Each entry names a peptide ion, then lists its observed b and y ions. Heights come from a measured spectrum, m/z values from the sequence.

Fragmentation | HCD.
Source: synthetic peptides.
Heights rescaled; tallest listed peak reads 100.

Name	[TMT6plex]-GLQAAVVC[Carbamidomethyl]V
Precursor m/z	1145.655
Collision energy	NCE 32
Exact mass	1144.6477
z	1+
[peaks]
278.117 / 4 y2
287.192 / 8 b1
377.185 / 1 y3
400.276 / 19 b2
528.334 / 42 b3
599.371 / 51 b4
670.409 / 100 b5
769.477 / 79 b6
868.545 / 35 b7
1028.576 / 7 b8

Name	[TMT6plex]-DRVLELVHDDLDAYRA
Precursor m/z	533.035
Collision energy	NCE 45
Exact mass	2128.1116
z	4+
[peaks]
246.156 / 2 y2
251.153 / 11 b2++
300.687 / 3 b3++
345.197 / 5 b1
357.229 / 7 b4++
392.188 / 6 y10+++
397.906 / 5 b8+++
409.219 / 31 y3
421.750 / 100 b5++
436.249 / 15 b9+++
474.591 / 13 b10+++
478.292 / 73 b6++
480.257 / 43 y4
501.298 / 3 b2
527.827 / 55 b7++
595.283 / 24 y5
653.869 / 2 b9++
708.367 / 17 y6
711.383 / 4 b10++
823.394 / 10 y7
842.493 / 24 b5
938.421 / 9 y8
955.577 / 19 b6
1054.646 / 2 b7
1075.480 / 2 y9

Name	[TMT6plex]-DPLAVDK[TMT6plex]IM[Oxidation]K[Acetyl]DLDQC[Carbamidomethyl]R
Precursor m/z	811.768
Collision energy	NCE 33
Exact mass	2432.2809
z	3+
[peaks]
175.119 / 12 y1
335.150 / 3 y2
345.197 / 100 b1
442.250 / 2 b2
463.208 / 73 y3
555.334 / 6 b3
578.235 / 5 y4
599.366 / 18 b7++
626.371 / 9 b4
655.908 / 18 b8++
691.319 / 40 y5
725.440 / 6 b5
729.426 / 6 b9++
797.418 / 29 y10++
814.478 / 7 b10++
840.466 / 52 b6
871.992 / 25 b11++
928.534 / 3 b12++
976.452 / 5 y7
986.047 / 19 b13++
996.526 / 3 y14++
1045.053 / 22 y15++
1050.077 / 3 b14++
1123.487 / 2 y8
1130.092 / 5 b15++

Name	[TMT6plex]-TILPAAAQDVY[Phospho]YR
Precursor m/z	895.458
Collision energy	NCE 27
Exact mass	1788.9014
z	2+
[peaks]
175.119 / 13 y1
331.218 / 18 b1
338.182 / 3 y2
444.302 / 42 b2
557.386 / 100 b3
581.212 / 6 y3
617.269 / 3 y10++
654.439 / 2 b4
673.811 / 1 y11++
680.280 / 34 y4
725.476 / 8 b5
795.307 / 5 y5
796.513 / 8 b6
923.366 / 2 y6
994.403 / 7 y7
995.609 / 5 b8
1065.440 / 6 y8
1110.636 / 18 b9
1136.477 / 3 y9
1209.704 / 4 b10
1233.530 / 53 y10
1346.614 / 11 y11
1452.734 / 2 b11
1459.698 / 5 y12
1615.797 / 3 b12

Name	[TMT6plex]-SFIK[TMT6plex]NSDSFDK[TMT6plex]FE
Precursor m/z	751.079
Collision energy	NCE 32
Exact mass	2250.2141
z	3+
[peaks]
148.060 / 2 y1
295.129 / 2 y2
317.202 / 16 b1
464.271 / 15 b2
467.810 / 12 b4++
524.831 / 11 b5++
568.347 / 9 b6++
577.355 / 17 b3
625.861 / 100 b7++
652.387 / 55 y3
669.377 / 11 b8++
742.911 / 7 b9++
767.414 / 10 y4
800.425 / 56 b10++
837.941 / 10 y10++
894.483 / 6 y11++
914.482 / 7 y5
934.613 / 1 b4
968.017 / 9 y12++
1001.514 / 38 y6
1116.541 / 5 y7
1203.573 / 5 y8
1250.714 / 5 b7
1317.616 / 6 y9
1599.842 / 2 b10

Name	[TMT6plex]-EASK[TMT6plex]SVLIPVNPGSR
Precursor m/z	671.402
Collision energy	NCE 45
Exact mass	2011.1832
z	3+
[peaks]
175.119 / 48 y1
262.151 / 6 y2
319.172 / 4 y3
359.213 / 51 b1
416.225 / 63 y4
430.250 / 23 b2
437.774 / 17 b4++
481.290 / 77 b5++
530.268 / 16 y5
530.824 / 100 b6++
587.366 / 98 b7++
629.337 / 11 y6
643.908 / 27 b8++
692.434 / 2 b9++
726.389 / 94 y7
791.978 / 1 y13++
827.496 / 3 y14++
839.473 / 18 y8
847.516 / 1 b12++
874.540 / 10 b4
919.543 / 2 b14++
952.557 / 20 y9
961.572 / 10 b5
1051.626 / 8 y10
1060.640 / 9 b6
1138.658 / 13 y11
1173.724 / 7 b7
1286.808 / 2 b8

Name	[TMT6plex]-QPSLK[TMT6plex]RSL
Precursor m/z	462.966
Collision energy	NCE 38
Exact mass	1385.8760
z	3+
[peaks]
132.102 / 7 y1
219.134 / 10 y2
358.229 / 83 b1
366.750 / 2 y4++
375.235 / 4 y3
423.292 / 2 y5++
455.282 / 2 b2
466.808 / 3 y6++
506.831 / 49 b5++
515.335 / 100 y7++
542.314 / 19 b3
932.609 / 1 y6
1012.656 / 4 b5
1029.662 / 10 y7

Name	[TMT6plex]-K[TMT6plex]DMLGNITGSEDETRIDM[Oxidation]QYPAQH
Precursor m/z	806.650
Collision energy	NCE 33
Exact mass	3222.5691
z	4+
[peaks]
156.077 / 100 y1
284.135 / 8 y2
294.218 / 2 b1++
351.731 / 33 b2++
355.172 / 3 y3
417.251 / 11 b3++
452.225 / 29 y4
473.793 / 9 b4++
502.304 / 7 b5++
559.326 / 37 b6++
587.428 / 2 b1
615.289 / 3 y5
615.868 / 25 b7++
666.391 / 15 b8++
688.325 / 2 y11++
694.902 / 6 b9++
702.455 / 3 b2
702.702 / 3 b15+++
738.418 / 4 b10++
740.396 / 1 b16+++
752.846 / 1 y12++
778.739 / 15 b17+++
827.750 / 5 b18+++
860.453 / 9 b12++
870.437 / 15 b19+++
890.383 / 2 y7
924.791 / 8 b20+++
946.580 / 2 b4
957.142 / 1 b21+++
975.498 / 2 b14++
980.821 / 4 b22+++
1003.601 / 1 b5
1023.507 / 2 b23+++
1053.549 / 1 b15++
1117.644 / 2 b6
1167.604 / 3 b17++
1230.728 / 1 b7
1386.683 / 2 b20++

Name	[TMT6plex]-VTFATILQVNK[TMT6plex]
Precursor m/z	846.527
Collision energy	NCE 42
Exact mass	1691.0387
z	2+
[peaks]
329.239 / 100 b1
376.276 / 57 y1
430.286 / 79 b2
472.311 / 2 y6++
490.319 / 63 y2
577.355 / 53 b3
589.387 / 40 y3
648.392 / 69 b4
717.446 / 28 y4
749.440 / 80 b5
830.530 / 31 y5
862.524 / 30 b6
943.614 / 10 y6
975.608 / 22 b7
1044.661 / 7 y7
1103.666 / 10 b8
1115.699 / 4 y8
1202.735 / 2 b9
1262.767 / 2 y9
1363.815 / 5 y10

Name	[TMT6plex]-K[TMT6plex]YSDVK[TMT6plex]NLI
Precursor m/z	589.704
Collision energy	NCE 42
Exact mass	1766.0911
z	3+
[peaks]
132.102 / 2 y1
245.186 / 3 y2
294.218 / 16 b1++
375.749 / 6 b2++
419.265 / 5 b3++
476.779 / 100 b4++
509.311 / 4 y7++
526.313 / 9 b5++
587.428 / 8 b1
704.942 / 3 b6++
716.487 / 12 y4
761.963 / 5 b7++
815.555 / 17 y5
952.550 / 22 b4
1017.614 / 4 y7
1051.619 / 5 b5
1180.677 / 7 y8

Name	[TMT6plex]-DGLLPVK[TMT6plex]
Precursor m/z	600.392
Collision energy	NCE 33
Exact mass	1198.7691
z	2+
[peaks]
345.197 / 34 b1
376.276 / 26 y1
402.219 / 8 b2
475.344 / 3 y2
515.303 / 47 b3
572.397 / 100 y3
628.387 / 72 b4
685.481 / 23 y4
725.440 / 3 b5
798.565 / 3 y5
824.508 / 8 b6
855.586 / 21 y6

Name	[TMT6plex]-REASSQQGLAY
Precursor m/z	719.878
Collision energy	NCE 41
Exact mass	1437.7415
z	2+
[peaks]
182.081 / 36 y1
253.118 / 16 y2
380.711 / 9 b5++
386.271 / 7 b1
444.740 / 34 b6++
508.770 / 71 b7++
537.281 / 100 b8++
586.351 / 2 b3
593.823 / 10 b9++
629.341 / 2 b10++
673.383 / 3 b4
760.415 / 8 b5
888.474 / 18 b6
1016.532 / 6 b7
1073.554 / 22 b8
1186.638 / 1 b9

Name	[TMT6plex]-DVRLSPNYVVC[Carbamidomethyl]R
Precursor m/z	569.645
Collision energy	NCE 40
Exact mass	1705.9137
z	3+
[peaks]
175.119 / 91 y1
300.687 / 26 b3++
335.150 / 15 y2
345.197 / 97 b1
400.745 / 11 b5++
434.218 / 32 y3
444.266 / 17 b2
454.226 / 5 y7++
506.293 / 66 b7++
533.286 / 27 y4
587.825 / 52 b8++
632.335 / 5 y10++
637.359 / 32 b9++
681.869 / 100 y11++
686.893 / 8 b10++
696.350 / 13 y5
810.393 / 19 y6
907.445 / 38 y7
994.477 / 15 y8
1011.578 / 10 b7
1107.562 / 11 y9